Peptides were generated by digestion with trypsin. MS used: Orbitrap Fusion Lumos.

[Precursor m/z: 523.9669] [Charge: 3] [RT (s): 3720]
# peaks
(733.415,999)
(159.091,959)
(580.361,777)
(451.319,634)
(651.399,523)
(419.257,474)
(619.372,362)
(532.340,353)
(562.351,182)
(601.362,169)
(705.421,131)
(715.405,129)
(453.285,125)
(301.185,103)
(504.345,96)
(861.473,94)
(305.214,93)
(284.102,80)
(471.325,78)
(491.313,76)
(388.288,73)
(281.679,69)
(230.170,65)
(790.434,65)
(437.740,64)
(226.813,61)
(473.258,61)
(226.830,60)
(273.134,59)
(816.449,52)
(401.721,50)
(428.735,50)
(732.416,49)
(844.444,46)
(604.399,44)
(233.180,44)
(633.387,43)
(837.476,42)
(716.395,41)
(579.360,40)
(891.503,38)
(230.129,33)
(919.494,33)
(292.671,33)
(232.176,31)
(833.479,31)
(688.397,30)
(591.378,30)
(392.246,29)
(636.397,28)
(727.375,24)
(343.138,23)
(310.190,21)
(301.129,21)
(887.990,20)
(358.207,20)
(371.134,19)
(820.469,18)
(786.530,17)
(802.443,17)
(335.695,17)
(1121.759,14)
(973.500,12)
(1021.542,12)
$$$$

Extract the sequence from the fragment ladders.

The precursor sits at m/z 523.9669 with charge 3+, so the neutral mass is 1568.879 Da.

y fragments, read from the C-terminus, starting with one water and one proton (19.018):
y1 451.319: +432.301 = K(+304.21)
y2 580.361: +129.042 = E
y3 651.399: +71.038 = A
y4 837.476: +186.077 = W
Subtracting the last y ion from MH+: 732.41 = a stretch of undetermined residues

b ladder from the N-terminus, baseline proton = 1.007:
b1 419.257: +418.250 = N with the terminal +304.21
b2 532.340: +113.083 = L/I
b3 619.372: +87.032 = S
b4 733.415: +114.043 = N
b5 919.494: +186.079 = W
Whole peptide (MH+, less water) minus the last b ion: 632.38 = a stretch of undetermined residues

So the match is [TMTpro]-NLSNWAEK[TMTpro], and its mass works out to 1568.881 Da. The ladders do not distinguish L from I.

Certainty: 0.99
Assigned peaks:
- 451.319: y1
- 580.361: y2
- 651.399: y3
- 837.476: y4
- 419.257: b1
- 532.340: b2
- 619.372: b3
- 733.415: b4
- 919.494: b5
- 562.351: y2-18
- 281.679: y2-18(2+)
- 633.387: y3-18
- 601.362: b3-18
- 715.405: b4-18
- 716.395: b4-17
- 973.500: b6-17
- 504.345: a2
- 591.378: a3
- 705.421: a4
- 891.503: a5
- 273.134: NW-28 internal
- 301.129: NW internal
- 159.091: immonium W
- 305.214: tag ion